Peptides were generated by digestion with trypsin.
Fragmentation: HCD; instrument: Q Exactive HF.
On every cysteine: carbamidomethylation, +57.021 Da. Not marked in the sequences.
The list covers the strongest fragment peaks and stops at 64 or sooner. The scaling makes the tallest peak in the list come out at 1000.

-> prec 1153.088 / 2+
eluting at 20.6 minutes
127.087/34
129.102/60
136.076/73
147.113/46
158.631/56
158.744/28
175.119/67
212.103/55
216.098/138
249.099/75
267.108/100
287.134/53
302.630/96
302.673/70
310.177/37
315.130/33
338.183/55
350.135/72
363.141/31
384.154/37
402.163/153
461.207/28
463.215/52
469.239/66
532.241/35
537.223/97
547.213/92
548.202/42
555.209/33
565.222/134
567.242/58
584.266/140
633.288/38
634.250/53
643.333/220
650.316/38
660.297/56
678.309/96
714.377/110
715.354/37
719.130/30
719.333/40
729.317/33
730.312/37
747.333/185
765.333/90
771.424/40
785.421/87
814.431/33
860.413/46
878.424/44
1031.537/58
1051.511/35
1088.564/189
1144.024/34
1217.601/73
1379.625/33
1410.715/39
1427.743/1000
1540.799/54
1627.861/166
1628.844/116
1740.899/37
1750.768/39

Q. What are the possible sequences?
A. SQADYISIPIEGPYKPAHYR (high)

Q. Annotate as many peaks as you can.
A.
175.119 y1 +R
338.183 y2 +Y
643.333 y5 +PAH
771.424 y6 +K
1031.537 y8 +PY
1427.743 y12
714.377 y12^2
1627.861 y14 +SI
814.431 y14^2
216.098 b2 +SQ
287.134 b3 +A
402.163 b4 +D
565.222 b5 +Y
678.309 b6 +I
765.333 b7 +S
878.424 b8 +I
1088.564 b10 +PI
1217.601 b11 +E
1410.715 y12-17
384.154 b4-18
547.213 b5-18
548.202 b5-17
660.297 b6-18
747.333 b7-18
860.413 b8-18
650.316 a6
315.130 internal QAD
350.135 internal ADY
463.215 internal ADYI
136.076 imm. Y

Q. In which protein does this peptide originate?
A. Adenosylhomocysteinase (LOC100825651, A0A0Q3HJQ0), residues 465 to 484.

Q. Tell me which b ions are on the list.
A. b2, b3, b4, b5, b6, b7, b8, b10 and b11.

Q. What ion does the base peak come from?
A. Peak m/z 1427.743 -> y12: the last 12 residues (PIEGPYKPAHYR), charge 1+.